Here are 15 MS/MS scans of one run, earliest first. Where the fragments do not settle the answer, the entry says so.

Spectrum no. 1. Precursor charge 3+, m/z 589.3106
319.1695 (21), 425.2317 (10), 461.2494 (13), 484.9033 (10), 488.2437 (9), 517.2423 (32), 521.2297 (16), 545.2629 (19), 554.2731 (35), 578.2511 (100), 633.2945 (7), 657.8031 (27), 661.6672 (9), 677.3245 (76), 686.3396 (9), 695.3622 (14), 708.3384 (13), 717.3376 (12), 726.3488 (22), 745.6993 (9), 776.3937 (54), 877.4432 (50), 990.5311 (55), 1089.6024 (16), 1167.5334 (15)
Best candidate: LTGAQKDYIVVGSDSGR [probable, 90%]
Ions assigned: 578.2511 y6; 677.3245 y7; 990.5311 b9; 776.3937 y8; 877.4432 b8; 319.1695 y3; 1089.6024 b10; 521.2297 y5

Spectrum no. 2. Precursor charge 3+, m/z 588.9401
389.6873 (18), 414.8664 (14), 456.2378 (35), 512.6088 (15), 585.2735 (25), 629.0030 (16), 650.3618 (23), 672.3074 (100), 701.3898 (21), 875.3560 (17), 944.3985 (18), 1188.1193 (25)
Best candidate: SDFHGYVSSISESHGR [possible, 60%]
Ions assigned: 672.3074 y6; 456.2378 y4; 585.2735 y5; 875.3560 b8-H2O

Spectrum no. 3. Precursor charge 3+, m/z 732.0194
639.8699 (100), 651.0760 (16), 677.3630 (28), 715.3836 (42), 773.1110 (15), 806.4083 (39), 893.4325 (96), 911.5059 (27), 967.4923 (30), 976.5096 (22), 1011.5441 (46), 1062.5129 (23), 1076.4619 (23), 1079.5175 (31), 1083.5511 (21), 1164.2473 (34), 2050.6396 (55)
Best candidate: MEELRAESQQVSESSGTIGR [possible, 60%]
Ions assigned: 893.4325 y9; 806.4083 y8; 967.4923 y18^2; 677.3630 y7

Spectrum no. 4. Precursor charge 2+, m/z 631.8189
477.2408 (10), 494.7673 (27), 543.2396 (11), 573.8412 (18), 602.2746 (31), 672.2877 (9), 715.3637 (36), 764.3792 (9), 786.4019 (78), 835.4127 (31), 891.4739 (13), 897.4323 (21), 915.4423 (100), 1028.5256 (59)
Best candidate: AYIEALNEDPK [confident, 99%]
Ions assigned: 915.4423 y8; 786.4019 y7; 1028.5256 y9; 715.3637 y6; 602.2746 y5; 897.4323 y8-H2O; 477.2408 b4

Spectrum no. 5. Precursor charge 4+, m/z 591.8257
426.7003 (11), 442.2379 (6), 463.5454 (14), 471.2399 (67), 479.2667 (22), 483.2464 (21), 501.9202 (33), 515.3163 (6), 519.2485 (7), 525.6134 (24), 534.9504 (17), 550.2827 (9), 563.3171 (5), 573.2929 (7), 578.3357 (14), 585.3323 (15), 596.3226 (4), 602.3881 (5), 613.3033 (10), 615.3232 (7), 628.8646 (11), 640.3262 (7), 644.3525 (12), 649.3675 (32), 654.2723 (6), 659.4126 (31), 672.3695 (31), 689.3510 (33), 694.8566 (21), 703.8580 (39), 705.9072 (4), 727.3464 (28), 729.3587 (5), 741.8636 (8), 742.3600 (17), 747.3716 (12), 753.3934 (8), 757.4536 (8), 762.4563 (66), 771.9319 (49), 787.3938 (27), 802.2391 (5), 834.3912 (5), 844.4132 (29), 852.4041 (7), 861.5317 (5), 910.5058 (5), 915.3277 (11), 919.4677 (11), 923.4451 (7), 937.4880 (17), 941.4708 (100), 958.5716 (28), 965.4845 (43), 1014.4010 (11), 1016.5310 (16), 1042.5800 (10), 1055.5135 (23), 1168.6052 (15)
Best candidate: HENRVESLPTKDPVLAVFGQK [probable, 90%]
Ions assigned: 762.4563 y7; 965.4845 b8; 703.8580 b12^2; 501.9202 b13^3; 649.3675 y6; 958.5716 y9; 479.2667 y4; 483.2464 b8^2; 694.8566 b12-H2O^2; 937.4880 a8; 534.9504 b14^3; 578.3357 y5; 747.3716 b6-H2O; 426.7003 b7^2; 573.2929 b10-H2O^2; 852.4041 b7; 519.2485 b4-H2O; 834.3912 b7-H2O; 861.5317 y8; 596.3226 b16^3

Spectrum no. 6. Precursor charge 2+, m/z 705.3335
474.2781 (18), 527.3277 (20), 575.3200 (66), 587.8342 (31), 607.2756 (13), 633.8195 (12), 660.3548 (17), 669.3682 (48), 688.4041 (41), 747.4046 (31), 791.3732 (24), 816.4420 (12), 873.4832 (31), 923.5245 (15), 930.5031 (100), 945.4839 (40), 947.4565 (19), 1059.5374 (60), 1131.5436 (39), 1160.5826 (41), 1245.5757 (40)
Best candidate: unassigned
Some peaks fit a peptide that may have been co-isolated: HTVSKLIGSPPGYVGYTEGGQLTEAVR, charge 4, m/z 704.87; its peaks: 873.4832 y8; 923.5245 b9; 930.5031 y9; 1059.5374 y10; 1160.5826 y11

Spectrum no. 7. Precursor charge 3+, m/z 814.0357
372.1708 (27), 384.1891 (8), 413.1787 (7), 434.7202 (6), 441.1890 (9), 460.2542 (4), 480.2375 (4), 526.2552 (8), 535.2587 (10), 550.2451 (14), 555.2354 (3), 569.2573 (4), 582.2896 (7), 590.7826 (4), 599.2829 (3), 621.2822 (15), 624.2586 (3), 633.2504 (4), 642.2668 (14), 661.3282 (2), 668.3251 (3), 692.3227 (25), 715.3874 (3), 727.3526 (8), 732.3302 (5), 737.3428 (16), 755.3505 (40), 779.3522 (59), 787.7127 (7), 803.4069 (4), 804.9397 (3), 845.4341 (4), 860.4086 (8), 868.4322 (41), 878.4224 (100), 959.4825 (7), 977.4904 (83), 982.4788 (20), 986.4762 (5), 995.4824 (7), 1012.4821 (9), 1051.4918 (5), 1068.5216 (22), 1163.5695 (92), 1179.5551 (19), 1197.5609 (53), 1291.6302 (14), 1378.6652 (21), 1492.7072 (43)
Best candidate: not identified

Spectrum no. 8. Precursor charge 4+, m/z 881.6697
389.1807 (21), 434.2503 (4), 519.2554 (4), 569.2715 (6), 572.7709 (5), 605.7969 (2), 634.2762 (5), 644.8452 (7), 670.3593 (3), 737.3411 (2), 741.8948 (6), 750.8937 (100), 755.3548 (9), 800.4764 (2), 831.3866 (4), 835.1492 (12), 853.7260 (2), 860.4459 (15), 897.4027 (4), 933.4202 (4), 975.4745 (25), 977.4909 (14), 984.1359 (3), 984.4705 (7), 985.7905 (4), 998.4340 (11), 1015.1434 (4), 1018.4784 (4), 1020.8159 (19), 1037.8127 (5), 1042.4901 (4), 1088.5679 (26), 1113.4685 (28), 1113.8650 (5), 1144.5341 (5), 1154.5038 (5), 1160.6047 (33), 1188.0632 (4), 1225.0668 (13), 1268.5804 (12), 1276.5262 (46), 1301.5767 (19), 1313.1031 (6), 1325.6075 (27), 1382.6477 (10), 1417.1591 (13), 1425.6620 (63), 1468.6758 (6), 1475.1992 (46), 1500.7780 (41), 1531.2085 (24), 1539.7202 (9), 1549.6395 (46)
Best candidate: no peptide assigned

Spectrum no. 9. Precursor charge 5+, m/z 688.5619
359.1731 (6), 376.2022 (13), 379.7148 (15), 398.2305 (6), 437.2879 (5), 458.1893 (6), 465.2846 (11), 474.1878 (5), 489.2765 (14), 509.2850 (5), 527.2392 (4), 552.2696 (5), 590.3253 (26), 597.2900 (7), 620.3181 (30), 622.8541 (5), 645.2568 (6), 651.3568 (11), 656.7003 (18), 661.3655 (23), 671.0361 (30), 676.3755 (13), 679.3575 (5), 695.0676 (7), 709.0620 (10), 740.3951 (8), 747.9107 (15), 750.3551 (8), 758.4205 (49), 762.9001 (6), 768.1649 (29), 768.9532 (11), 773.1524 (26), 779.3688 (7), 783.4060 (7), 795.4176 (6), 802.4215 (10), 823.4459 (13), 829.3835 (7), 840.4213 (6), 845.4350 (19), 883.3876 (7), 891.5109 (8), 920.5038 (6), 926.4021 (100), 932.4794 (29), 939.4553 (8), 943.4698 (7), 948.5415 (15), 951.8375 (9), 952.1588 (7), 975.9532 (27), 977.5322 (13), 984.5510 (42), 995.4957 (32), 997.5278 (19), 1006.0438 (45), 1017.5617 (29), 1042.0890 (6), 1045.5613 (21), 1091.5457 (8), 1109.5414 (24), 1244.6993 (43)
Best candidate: unknown

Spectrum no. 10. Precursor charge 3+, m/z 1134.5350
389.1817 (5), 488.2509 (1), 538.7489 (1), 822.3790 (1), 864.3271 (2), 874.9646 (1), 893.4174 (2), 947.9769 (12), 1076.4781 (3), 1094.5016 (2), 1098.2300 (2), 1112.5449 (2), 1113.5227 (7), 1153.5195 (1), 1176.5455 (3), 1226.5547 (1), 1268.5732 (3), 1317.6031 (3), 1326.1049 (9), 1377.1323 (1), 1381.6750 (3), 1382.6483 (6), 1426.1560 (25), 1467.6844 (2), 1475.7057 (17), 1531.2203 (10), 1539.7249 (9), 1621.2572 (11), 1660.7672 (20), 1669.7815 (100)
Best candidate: no peptide assigned

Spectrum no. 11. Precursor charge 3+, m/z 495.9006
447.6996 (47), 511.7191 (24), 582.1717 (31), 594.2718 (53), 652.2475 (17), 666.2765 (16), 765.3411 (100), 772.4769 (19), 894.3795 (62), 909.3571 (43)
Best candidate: none found

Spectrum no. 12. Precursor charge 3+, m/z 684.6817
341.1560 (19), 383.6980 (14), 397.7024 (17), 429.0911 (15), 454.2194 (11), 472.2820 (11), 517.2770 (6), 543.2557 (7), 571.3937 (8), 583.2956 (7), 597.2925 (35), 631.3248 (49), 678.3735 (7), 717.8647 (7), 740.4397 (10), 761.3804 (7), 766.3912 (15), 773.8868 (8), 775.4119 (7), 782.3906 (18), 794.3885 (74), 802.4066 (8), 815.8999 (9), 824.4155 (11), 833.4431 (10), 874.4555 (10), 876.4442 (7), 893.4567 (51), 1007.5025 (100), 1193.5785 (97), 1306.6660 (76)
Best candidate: no peptide assigned

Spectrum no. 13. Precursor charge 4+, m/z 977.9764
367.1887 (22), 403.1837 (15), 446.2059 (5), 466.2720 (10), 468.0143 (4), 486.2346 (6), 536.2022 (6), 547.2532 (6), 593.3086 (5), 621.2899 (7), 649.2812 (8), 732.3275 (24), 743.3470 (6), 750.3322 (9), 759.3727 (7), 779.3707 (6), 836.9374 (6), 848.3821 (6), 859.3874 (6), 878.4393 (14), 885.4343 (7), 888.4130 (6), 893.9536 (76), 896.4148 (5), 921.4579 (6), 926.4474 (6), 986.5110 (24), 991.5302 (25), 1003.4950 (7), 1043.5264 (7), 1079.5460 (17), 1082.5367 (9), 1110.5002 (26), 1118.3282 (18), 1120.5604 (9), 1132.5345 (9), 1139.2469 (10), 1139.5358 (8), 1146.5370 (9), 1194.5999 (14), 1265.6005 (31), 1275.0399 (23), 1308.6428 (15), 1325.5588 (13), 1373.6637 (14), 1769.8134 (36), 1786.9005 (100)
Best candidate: EYQDLTPYANALEENWGKPPGNLNSDGENLLVYGK [probable, 90%]
Ions assigned: 1786.9005 y17; 893.9536 y17^2; 1265.6005 y23^2; 1110.5002 b19^2; 986.5110 y19^2; 732.3275 b6-H2O; 1079.5460 y20^2; 1308.6428 y12; 1194.5999 y11; 466.2720 y4; 750.3322 b6; 649.2812 b5; 621.2899 a5; 885.4343 y17-NH3^2; 759.3727 y14-H2O^2; 536.2022 b4; 446.2059 internal-PYAN; 593.3086 internal-PPGNLN

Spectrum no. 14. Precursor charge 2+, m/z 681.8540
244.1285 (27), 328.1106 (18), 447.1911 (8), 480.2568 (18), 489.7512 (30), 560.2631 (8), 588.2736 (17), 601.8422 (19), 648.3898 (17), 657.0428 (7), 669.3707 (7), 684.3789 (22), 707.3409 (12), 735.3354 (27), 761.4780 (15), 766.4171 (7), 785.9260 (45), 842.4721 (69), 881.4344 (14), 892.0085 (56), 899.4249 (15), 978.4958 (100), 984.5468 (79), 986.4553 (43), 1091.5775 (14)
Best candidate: DGVLPDDFLFPK [probable, 90%]
Ions assigned: 978.4958 y8; 489.7512 y8^2; 244.1285 a3; 735.3354 internal-PDDFLF; 881.4344 y7; 1091.5775 y9; 766.4171 y6

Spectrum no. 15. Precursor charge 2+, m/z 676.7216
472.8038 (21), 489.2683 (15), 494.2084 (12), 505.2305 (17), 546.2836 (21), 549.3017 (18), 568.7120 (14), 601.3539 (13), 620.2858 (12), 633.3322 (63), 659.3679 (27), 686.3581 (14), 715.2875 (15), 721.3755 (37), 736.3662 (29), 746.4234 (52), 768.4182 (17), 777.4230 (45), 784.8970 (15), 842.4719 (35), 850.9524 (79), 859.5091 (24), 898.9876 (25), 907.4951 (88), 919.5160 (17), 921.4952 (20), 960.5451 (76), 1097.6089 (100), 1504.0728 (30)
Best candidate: unidentified

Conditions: Derived from Arabidopsis thaliana. Enzyme used for proteolysis: trypsin. Analysis was carried out on Q Exactive.